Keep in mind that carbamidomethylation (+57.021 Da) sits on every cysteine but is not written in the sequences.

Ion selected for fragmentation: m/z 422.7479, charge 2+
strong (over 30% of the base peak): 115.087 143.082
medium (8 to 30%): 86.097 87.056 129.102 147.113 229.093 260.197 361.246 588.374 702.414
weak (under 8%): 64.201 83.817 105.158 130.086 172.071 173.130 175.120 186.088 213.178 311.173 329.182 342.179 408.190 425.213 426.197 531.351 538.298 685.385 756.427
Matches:
* AANGGLTIK	0.99
Calculated monoisotopic mass: 843.4814 Da | Matched intensity: 92% | Cleavages seen: 6 of 8 | Measured neutral mass: 843.481 Da
Ion assignments: 86.097 -> imm L/I, 87.056 -> imm N, 115.087 -> a2, 129.102 -> y1-H2O, 130.086 -> y1-NH3, 143.082 -> b2, 147.113 -> y1, 172.071 -> NG internal, 186.088 -> AN internal, 229.093 -> NGG internal, 260.197 -> y2, 329.182 -> GGLT internal, 342.179 -> NGGL internal, 361.246 -> y3, 531.351 -> y5, 588.374 -> y6, 685.385 -> y7-NH3, 702.414 -> y7, 756.427 -> y8-NH3

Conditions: The sample was taken from Microbacterium sp. The sample: strain: Viu2A. Protease used: trypsin. Data were collected on Q Exactive HF.